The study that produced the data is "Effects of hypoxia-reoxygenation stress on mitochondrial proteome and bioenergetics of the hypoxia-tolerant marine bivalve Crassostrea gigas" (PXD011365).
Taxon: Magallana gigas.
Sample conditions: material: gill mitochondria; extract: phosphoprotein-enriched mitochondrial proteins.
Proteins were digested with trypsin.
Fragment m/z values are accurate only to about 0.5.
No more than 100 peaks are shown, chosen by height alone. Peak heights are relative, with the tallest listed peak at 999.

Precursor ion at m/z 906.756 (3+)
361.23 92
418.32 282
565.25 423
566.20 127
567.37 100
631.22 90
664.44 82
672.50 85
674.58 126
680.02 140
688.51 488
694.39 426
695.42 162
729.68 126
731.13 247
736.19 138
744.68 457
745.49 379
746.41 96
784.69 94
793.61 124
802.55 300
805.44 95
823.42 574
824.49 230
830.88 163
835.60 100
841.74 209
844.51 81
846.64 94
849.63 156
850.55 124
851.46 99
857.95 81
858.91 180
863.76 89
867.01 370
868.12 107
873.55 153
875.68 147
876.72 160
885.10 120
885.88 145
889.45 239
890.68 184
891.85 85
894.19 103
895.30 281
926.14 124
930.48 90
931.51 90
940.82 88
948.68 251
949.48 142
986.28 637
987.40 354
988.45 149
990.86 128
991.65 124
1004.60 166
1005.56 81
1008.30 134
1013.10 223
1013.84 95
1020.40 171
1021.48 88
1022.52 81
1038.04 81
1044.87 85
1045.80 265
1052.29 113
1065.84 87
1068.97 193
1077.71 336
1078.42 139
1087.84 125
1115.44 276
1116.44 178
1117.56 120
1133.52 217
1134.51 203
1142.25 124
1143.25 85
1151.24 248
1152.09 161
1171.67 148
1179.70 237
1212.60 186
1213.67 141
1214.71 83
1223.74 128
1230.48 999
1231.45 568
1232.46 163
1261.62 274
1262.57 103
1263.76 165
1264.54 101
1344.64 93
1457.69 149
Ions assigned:
361.23  y3 +SVR
418.32  y4 +G
565.25  y5 +F
694.39  y6 +E
823.42  y7 +E
986.28  y8 +Y
1115.44  y9 +E
1230.48  y10 +D
672.50  y11(2+) +I
1457.69  y12 +N
1020.40  b8
1133.52  b9 +L
1261.62  b10 +Q
688.51  b11(2+) +N
744.68  b12(2+) +I
802.55  b13(2+) +D
867.01  b14(2+) +E
948.68  b15(2+) +Y
1013.10  b16(2+) +E
1077.71  b17(2+) +E
1151.24  b18(2+) +F
1179.70  b19(2+) +G
793.61  y13(2+) or b13-H2O(2+)
566.20  y5 iso1
695.42  y6 iso1
824.49  y7 iso1
987.40  y8 iso1
1021.48  b8 iso1
1116.44  y9 iso1
1231.45  y10 iso1
1262.57  b10 iso1
Hits:
- LSHFLC(+57.02)DFLQNIDEYEEFGSVR (secure)
Formula: C122H176N30O39S; Share of listed intensity explained: 50%; Backbone bonds with an ion: 12 of 21; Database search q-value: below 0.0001; Observed mass: 2717.246 Da